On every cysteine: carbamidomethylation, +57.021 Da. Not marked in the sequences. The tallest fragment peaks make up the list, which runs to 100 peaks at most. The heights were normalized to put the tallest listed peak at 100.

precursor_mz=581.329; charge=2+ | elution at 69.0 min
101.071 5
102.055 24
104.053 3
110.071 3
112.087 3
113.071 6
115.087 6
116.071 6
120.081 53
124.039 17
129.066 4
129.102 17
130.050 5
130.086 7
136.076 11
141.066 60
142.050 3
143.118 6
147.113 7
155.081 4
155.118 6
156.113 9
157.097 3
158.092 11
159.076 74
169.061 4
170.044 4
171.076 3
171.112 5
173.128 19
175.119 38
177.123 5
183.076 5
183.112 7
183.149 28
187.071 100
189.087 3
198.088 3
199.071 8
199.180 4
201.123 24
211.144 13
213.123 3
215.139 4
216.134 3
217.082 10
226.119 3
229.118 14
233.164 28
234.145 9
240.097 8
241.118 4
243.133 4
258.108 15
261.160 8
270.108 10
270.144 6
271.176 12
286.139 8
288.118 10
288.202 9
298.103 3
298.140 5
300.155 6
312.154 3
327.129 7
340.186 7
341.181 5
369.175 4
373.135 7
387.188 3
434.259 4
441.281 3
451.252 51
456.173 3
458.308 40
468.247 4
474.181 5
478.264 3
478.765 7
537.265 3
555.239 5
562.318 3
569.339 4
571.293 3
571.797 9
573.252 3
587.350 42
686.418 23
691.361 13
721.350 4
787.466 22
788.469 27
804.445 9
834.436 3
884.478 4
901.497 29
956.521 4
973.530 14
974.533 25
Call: LFPLEQSISK
Estimated confidence: secure, 99%
Molecular formula: C54H88N12O16 | Monoisotopic mass: 1160.6441 Da | Cleavages seen: 7 of 9 | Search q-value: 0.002 | Measured neutral mass: 1160.643 Da
Ions assigned: 101.071 (Q immonium) | 102.055 (E immonium) | 120.081 (F immonium) | 129.102 (y1-18) | 130.086 (y1-17) | 147.113 (y1) | 216.134 (y2-18) | 233.164 (a2) | 234.145 (y2) | 261.160 (b2) | 434.259 (y4) | 451.252 (y8(2+)) | 562.318 (y5) | 691.361 (y6) | 804.445 (y7) | 884.478 (y8-17) | 901.497 (y8)
Probable second peptide in the scan: GEADTVEGLLR, charge 2, m/z 580.30; its peaks: 175.119 (y1) | 187.071 (b2) | 258.108 (b3) | 288.202 (y2) | 373.135 (b4) | 458.308 (y4) | 474.181 (b5) | 573.252 (b6) | 587.350 (y5) | 686.418 (y6) | 787.466 (y7) | 973.530 (y9)

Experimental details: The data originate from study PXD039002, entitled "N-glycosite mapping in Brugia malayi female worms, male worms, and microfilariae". Biological source: Brugia malayi. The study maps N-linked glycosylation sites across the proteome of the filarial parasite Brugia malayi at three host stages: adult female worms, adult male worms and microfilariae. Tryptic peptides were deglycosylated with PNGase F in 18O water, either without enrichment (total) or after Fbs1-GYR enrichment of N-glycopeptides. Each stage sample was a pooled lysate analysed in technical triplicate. Sample conditions: material: microfilariae; time: microfilariae; treatment: PNGase F deglycosylation in 18O water; extract: total tryptic peptides (no enrichment). Digestion: trypsin. Instrument = Q Exactive; fragmentation = HCD.